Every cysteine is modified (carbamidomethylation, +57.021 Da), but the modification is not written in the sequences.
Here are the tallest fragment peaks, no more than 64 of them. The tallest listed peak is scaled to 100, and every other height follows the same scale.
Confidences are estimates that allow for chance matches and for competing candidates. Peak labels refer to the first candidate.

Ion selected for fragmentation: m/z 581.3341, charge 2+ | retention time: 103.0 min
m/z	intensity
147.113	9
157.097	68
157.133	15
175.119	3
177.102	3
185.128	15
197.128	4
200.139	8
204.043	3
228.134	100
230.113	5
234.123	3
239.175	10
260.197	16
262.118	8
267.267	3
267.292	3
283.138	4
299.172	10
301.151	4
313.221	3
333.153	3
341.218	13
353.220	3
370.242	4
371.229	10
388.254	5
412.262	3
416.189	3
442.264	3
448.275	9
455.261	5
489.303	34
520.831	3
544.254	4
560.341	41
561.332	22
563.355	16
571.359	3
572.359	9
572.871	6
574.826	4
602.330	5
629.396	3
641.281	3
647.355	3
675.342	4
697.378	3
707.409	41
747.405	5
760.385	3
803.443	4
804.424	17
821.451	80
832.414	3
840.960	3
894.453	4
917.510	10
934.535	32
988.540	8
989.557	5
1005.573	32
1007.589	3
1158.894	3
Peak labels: 147.11 y1 +K; 260.20 y2 +I; 388.25 y3 +Q; 489.30 y4 +T; 560.34 y5 +A; 707.41 y6 +F; 821.45 y7 +N; 934.54 y8 +L; 1005.57 y9 +A; 157.10 b1 +(+43.01)-L; 228.13 b2 +A; 341.22 b3 +L; 455.26 b4 +N; 602.33 b5 +F; 370.24 y3-H2O; 371.23 y3-NH3; 803.44 y7-H2O; 804.42 y7-NH3; 917.51 y8-NH3; 988.54 y9-NH3; 200.14 a2; 313.22 a3; 157.13 int AL-CO; 185.13 int AL; 230.11 int TQ; 234.12 int NF-CO; 262.12 int NF; 283.14 int ATQ-H2O; 299.17 int ALN; 301.15 int ATQ; 333.15 int NFA
First choice: (+43.01)-LALNFATQIK 99%
Modified residues: carbamylation on the N-terminus; Formula: C53H88N14O15; Theoretical neutral mass: 1160.6554 Da; Intensity explained: 79%; Measured neutral mass: 1160.654 Da; Order taken from the database: none

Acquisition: The material is from Homo sapiens. Sample conditions: strain: NB4; material: cells; medium: RPMI-1640; method: label-free nanoLC-MS/MS, Q Exactive, Top10 HCD. The peptides result from digestion with trypsin. Fragment ions were generated by HCD.